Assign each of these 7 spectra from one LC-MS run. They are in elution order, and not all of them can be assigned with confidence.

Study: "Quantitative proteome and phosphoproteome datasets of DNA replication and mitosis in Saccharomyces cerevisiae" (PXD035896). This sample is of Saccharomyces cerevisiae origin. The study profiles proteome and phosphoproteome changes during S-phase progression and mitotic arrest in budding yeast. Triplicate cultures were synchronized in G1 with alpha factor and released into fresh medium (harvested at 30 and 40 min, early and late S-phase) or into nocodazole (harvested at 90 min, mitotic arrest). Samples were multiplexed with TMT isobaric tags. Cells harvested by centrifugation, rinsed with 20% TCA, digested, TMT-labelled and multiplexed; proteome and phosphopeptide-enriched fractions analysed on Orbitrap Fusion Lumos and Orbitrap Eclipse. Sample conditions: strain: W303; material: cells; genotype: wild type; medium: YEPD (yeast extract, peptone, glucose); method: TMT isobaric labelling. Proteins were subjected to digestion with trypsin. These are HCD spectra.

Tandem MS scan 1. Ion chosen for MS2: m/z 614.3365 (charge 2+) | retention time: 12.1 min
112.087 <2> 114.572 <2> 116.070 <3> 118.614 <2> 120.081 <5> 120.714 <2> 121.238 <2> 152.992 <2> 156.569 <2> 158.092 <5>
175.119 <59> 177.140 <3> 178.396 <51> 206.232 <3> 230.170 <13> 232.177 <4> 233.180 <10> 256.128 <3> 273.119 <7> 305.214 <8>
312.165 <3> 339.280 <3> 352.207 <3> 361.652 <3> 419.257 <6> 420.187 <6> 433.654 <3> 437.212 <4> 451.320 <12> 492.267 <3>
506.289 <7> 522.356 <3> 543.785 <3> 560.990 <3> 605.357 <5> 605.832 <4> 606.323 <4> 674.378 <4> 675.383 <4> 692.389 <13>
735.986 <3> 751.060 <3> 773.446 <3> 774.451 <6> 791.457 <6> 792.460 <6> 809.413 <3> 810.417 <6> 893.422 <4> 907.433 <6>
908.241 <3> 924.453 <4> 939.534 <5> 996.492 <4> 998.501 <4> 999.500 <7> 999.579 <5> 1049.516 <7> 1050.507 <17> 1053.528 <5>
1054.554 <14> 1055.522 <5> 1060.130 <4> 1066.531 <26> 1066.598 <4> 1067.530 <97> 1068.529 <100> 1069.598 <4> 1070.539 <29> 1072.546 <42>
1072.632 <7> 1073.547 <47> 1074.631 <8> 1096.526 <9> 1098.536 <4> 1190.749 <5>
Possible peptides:
- [+304.2071]-NSVSVFDR (leaning, 70%)
Measured neutral mass: 1226.658 Da
Marked peaks:
175.119 → y1
692.389 → b4
305.214 → tag ion
273.119 → y2-NH3
506.289 → b2
419.257 → b1
420.187 → y3-NH3
791.457 → b5
120.081 → imm(F)
158.092 → y1-NH3
605.357 → b3
437.212 → y3
674.378 → b4-H2O
809.413 → y7
773.446 → b5-H2O
312.165 → y5 2+
112.087 → imm(R-NH3)

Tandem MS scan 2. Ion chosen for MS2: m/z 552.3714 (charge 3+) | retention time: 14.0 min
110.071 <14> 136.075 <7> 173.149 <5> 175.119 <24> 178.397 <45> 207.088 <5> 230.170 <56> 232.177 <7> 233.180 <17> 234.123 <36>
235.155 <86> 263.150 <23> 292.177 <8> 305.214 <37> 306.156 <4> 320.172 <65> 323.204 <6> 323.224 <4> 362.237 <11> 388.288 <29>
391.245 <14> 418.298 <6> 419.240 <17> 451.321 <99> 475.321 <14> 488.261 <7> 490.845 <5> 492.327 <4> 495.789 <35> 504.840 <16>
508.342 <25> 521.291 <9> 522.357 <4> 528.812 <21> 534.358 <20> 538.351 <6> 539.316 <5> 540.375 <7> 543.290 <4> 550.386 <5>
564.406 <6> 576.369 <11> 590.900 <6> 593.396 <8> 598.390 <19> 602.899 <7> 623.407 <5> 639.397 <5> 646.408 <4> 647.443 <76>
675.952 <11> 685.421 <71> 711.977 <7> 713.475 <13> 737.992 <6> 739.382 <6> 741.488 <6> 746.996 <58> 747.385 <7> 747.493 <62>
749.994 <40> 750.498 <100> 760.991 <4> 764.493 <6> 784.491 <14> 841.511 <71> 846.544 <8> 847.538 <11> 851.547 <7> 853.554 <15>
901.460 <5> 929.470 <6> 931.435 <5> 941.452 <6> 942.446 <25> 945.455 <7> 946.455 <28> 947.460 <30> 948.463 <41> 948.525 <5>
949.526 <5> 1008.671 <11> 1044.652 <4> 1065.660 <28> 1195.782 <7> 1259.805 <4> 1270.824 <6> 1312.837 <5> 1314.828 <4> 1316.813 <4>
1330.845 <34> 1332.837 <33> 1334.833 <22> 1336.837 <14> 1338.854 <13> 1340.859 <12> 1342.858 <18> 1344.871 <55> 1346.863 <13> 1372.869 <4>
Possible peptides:
- [+304.2071]-GITK[+304.2071]PVK[+304.2071] (fairly confident, 90%)
Modifications: a TMTpro tag on the N-terminus, a TMTpro tag on K4 and a TMTpro tag on K7; Elemental formula: C58[13C]21H138N12[15N]6O18; Mass error: -2.4 ppm; Cleavages seen: 6 of 6; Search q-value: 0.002; Measured neutral mass: 1654.092 Da; Stretches of unproven order: none
Marked peaks:
451.321 → y1
647.443 → y3
305.214 → tag ion
504.840 → b4 2+
475.321 → b2
362.237 → b1
1008.671 → b4
576.369 → b3
540.375 → y4 2+
602.899 → b6 2+
590.900 → y5 2+
550.386 → y2

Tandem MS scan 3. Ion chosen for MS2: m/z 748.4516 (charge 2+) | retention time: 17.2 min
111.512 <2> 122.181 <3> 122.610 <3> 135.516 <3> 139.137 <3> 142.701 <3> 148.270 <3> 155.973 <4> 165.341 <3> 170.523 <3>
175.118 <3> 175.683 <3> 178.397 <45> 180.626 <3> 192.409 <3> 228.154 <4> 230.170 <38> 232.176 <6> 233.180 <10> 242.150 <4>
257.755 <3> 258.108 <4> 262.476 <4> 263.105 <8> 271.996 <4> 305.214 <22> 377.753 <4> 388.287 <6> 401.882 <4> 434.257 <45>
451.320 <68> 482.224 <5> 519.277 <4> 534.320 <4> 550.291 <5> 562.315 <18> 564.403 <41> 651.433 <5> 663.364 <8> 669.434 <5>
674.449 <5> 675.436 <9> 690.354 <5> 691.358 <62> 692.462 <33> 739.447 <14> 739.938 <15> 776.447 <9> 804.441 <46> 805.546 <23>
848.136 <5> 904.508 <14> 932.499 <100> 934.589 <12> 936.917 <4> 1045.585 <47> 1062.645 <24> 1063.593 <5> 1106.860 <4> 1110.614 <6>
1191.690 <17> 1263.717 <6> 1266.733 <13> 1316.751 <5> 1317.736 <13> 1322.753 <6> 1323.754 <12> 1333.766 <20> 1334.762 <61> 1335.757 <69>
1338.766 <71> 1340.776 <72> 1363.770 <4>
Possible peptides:
- [+304.2071]-EQELQIK[+304.2071] (fairly confident, 95%)
Modifications: a TMTpro tag on the N-terminus and a TMTpro tag on K7; Elemental formula: C54[13C]14H116N12[15N]4O20; Mass error: -1.1 ppm; Cleavages seen: 6 of 6; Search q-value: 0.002; Measured neutral mass: 1494.889 Da; Stretches of unproven order: none
Marked peaks:
932.499 → b5
451.320 → y1
691.358 → b3
1045.585 → b6
804.441 → b4
434.257 → b1
564.403 → y2
692.462 → y3
1062.645 → y6
805.546 → y4
305.214 → tag ion
562.315 → b2
739.938 → parent-NH3 2+
739.447 → parent-H2O 2+
904.508 → a5
934.589 → y5
776.447 → a4
675.436 → y3-NH3
663.364 → a3
674.449 → y3-H2O
242.150 → internal-LQ
534.320 → a2
258.108 → internal-QE

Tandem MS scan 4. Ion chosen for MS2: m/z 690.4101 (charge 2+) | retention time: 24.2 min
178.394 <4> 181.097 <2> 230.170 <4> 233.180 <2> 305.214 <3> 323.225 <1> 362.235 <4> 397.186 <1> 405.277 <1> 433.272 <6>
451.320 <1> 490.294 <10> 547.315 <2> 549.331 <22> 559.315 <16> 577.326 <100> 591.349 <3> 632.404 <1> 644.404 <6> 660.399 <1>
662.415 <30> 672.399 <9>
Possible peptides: no reliable match
Measured neutral mass: 1378.806 Da

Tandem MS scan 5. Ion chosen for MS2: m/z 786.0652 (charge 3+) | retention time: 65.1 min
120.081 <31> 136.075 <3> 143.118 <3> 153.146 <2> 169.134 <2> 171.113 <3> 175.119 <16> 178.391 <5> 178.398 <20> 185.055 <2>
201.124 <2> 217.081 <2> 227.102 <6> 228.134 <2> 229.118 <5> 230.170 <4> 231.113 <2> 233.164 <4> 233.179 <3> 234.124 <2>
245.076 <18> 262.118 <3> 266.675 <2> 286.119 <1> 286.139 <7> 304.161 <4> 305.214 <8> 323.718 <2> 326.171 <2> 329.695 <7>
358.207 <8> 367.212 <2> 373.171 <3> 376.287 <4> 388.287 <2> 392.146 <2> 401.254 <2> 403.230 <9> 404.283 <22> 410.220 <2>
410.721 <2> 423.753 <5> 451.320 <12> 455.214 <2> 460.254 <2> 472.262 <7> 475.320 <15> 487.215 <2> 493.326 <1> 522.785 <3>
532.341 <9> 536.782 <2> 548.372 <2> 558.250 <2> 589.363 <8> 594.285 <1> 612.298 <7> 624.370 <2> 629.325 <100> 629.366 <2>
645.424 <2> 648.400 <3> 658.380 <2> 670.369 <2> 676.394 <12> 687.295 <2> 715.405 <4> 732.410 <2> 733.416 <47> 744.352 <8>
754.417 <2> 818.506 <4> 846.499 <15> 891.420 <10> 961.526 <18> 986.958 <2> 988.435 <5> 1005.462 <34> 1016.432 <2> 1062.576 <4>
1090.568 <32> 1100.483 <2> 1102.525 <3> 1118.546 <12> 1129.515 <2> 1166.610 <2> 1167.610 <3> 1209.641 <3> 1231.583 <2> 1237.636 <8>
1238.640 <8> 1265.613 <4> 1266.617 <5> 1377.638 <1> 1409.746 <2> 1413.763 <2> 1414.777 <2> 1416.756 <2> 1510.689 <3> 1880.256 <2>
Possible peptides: no peptide assigned
Measured neutral mass: 2355.174 Da

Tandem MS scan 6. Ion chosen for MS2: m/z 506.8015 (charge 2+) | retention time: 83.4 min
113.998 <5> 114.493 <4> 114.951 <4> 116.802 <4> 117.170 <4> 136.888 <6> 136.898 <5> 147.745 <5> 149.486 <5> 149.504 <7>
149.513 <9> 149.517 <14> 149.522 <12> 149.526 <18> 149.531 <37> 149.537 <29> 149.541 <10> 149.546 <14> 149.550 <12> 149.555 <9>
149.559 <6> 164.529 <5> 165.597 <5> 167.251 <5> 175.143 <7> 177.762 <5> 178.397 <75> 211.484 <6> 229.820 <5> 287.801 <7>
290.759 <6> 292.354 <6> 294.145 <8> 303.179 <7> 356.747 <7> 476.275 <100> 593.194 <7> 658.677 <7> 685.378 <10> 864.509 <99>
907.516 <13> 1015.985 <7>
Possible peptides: not identified
Measured neutral mass: 1011.588 Da

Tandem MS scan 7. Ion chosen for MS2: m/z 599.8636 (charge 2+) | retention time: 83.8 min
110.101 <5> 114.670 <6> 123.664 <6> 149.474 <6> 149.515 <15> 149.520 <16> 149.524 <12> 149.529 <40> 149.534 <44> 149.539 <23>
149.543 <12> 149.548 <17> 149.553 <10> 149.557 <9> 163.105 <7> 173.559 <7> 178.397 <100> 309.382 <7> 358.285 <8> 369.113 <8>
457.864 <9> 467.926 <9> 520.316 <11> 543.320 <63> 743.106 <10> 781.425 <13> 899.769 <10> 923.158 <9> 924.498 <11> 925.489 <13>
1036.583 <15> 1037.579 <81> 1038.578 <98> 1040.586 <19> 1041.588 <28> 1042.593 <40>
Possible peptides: none found
Measured neutral mass: 1197.713 Da